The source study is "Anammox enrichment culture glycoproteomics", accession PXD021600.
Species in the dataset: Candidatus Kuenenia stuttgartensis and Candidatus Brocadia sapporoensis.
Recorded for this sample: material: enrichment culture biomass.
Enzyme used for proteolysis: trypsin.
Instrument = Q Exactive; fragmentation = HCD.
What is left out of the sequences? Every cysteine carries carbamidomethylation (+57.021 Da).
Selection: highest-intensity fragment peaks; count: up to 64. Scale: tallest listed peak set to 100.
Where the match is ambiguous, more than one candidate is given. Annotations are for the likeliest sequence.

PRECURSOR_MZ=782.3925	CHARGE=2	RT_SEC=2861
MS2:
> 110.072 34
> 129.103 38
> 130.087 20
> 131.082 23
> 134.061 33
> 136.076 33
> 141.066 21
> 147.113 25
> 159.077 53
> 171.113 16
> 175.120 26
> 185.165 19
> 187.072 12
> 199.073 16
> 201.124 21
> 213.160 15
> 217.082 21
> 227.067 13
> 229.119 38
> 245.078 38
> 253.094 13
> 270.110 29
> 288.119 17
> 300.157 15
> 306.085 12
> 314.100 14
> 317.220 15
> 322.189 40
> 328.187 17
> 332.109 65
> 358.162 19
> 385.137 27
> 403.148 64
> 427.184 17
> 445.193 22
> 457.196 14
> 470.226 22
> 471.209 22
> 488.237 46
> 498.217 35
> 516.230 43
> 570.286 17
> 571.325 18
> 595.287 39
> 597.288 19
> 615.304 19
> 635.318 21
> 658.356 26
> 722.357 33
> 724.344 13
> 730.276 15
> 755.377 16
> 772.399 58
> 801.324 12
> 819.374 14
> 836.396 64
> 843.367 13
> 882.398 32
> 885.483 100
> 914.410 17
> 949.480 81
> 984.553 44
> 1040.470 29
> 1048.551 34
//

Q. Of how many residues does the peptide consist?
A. The peptide is 15 residues long.

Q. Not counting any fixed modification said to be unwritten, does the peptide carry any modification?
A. Yes, the following: oxidation on M12.

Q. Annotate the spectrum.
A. 147.113 y1; 317.220 y3; 635.318 y6; 722.357 y7; 836.396 y8; 949.480 y9; 1048.551 y10; 159.077 b2; 288.119 b3; 403.148 b4; 516.230 b5; 615.304 b6; 129.103 y1-H2O; 130.087 y1-NH3; 571.325 y6-CH4SO; 658.356 y7-CH4SO; 772.399 y8-CH4SO; 819.374 y8-NH3; 885.483 y9-CH4SO; 984.553 y10-CH4SO; 141.066 b2-H2O; 270.110 b3-H2O; 385.137 b4-H2O; 498.217 b5-H2O; 597.288 b6-H2O; 131.082 a2; 488.237 a5; 314.100 internal SED-H2O; 328.187 internal DLV; 332.109 internal SED; 358.162 internal EDL; 445.193 internal SEDL

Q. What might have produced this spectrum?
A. ASEDLVINSGNM(ox)GIK - 99%

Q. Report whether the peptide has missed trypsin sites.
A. There are none.

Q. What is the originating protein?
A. Rhamnogalacturonan lyase domain-containing protein (kustd1713, Q1PZE4, Kuenenia stuttgartiensis), residues 80 to 94 (other genes whose proteins hold it: 1).